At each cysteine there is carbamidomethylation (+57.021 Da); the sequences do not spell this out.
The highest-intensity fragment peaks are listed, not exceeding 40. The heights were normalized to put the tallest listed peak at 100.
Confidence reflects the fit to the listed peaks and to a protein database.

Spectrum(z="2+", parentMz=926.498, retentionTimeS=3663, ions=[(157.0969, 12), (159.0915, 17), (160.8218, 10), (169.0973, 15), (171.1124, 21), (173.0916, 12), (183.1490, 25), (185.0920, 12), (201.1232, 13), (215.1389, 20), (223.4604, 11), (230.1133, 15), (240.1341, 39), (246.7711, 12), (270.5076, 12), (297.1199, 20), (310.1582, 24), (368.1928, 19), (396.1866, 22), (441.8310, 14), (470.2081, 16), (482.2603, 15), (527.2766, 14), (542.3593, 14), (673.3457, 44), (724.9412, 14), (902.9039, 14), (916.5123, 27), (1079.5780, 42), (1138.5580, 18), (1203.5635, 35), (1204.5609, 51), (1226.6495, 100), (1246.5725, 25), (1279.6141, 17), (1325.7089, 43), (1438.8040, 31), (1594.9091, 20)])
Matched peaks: y11 = 1226.6495 | y12 = 1325.7089 | y10 = 1079.5780 | y13 = 1438.8040 | y9 = 916.5123 | b4-H2O = 396.1866 | b3-H2O = 297.1199 | y15 = 1594.9091 | a2 = 230.1133 | b5 = 527.2766
Proposed peptide: EQGVLVFYNGLSASVLR (confidence 90%)
Modifications: none
Formula: C84H134N22O25
Calculated monoisotopic mass: 1850.9890 Da
Bonds covered: 6 of 16
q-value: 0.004
Protein: BcDNA.GH02431 (Dic1, Q9Y166)
Protein positions: 53-69
Species: Drosophila melanogaster
Residues the ladder does not order: E1-Q2, G3-V4, N9-R17

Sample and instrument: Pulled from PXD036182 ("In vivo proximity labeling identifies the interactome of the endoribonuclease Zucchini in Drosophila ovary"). Taxonomy: Drosophila melanogaster. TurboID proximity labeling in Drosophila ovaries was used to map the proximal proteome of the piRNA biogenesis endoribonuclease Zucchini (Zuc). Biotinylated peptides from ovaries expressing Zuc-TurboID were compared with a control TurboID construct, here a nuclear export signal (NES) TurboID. Experimental condition: material: ovary; extract: streptavidin-enriched biotinylated peptides. Protease: trypsin. Fragment spectra were generated by HCD and measured on Orbitrap Eclipse.